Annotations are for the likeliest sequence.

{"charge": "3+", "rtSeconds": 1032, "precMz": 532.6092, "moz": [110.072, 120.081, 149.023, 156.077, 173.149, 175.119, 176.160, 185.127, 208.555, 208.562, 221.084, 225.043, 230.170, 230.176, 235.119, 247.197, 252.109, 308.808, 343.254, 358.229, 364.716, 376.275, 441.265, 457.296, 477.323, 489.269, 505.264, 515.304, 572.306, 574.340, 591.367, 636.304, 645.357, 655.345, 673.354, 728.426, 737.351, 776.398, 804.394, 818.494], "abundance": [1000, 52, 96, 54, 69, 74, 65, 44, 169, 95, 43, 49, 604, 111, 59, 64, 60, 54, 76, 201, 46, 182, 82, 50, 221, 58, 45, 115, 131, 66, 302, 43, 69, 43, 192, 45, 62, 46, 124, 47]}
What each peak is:
- 376.275: y1
- 477.323: y2
- 591.367: y3
- 728.426: y4
- 364.716: y4++
- 358.229: b1
- 489.269: b2
- 636.304: b3
- 737.351: b4
- 574.340: y3-NH3
- 572.306: b3-CH4SO
- 673.354: b4-CH4SO
- 804.394: b5-CH4SO
- 252.109: internal-HN
- 110.072: imm. H
- 230.170: tag ion
Candidate sequences:
1. [+229.1629]-QMM[+15.9949]TMHNTK[+229.1629]: 60%
2. [+229.1629]-QM[+15.9949]MTMHNTK[+229.1629]: 40%
Protein: ATP synthase F(0) complex subunit a (MT-ATP6, P00846) | Neutral mass: 1594.806 Da

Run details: The sample originates from Homo sapiens. Recorded for this sample: run type: fraction series; material: cells; fraction: 7. The peptides result from digestion with trypsin. Spectra were recorded on Q Exactive HF using HCD fragmentation.